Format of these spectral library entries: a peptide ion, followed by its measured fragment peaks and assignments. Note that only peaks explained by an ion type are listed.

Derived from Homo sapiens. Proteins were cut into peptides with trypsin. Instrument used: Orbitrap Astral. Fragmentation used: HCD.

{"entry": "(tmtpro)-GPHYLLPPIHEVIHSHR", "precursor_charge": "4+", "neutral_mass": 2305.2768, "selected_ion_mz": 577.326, "mz_values": [110.071, 136.075, 175.119, 195.112, 249.160, 267.108, 268.636, 277.154, 298.676, 308.195, 312.177, 362.237, 380.209, 399.209, 408.889, 436.752, 459.288, 493.292, 493.792, 507.767, 520.300, 536.269, 568.349, 574.298, 596.347, 612.835, 613.336, 649.350, 661.358, 748.420, 872.494, 877.464, 985.571, 1014.526, 1224.662], "intensity_values": [999, 391, 158, 45, 122, 85, 93, 57, 533, 129, 83, 284, 597, 90, 49, 310, 151, 103, 110, 175, 63, 270, 74, 59, 179, 72, 101, 182, 473, 199, 90, 198, 90, 92, 126], "label": ["immonium H", "immonium Y", "y1", "internal PP", "internal YL-CO", "internal HE", "y4++", "internal YL", "b3++", "internal LPP", "y2", "b1", "b4++", "y3", "y10+++", "b5++", "b2", "b6++", "b6++ M+1", "y8++", "b11+++", "y4", "a3", "internal PPIHE", "b3", "y10++", "y10++ M+1", "y5", "y11++", "y6", "b5", "y7", "b6", "y8", "y10"]}
Certainty: very high, 99%

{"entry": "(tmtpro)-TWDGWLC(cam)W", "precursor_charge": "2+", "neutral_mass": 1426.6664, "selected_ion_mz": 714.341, "mz_values": [159.092, 305.212, 365.126, 406.264, 707.365, 764.391, 922.471, 950.472, 1063.561], "intensity_values": [949, 318, 418, 486, 558, 999, 818, 682, 895], "label": ["immonium W", "tag ion", "y2", "b1", "b3", "b4", "a5", "b5", "b6"]}
Certainty: very high, 98%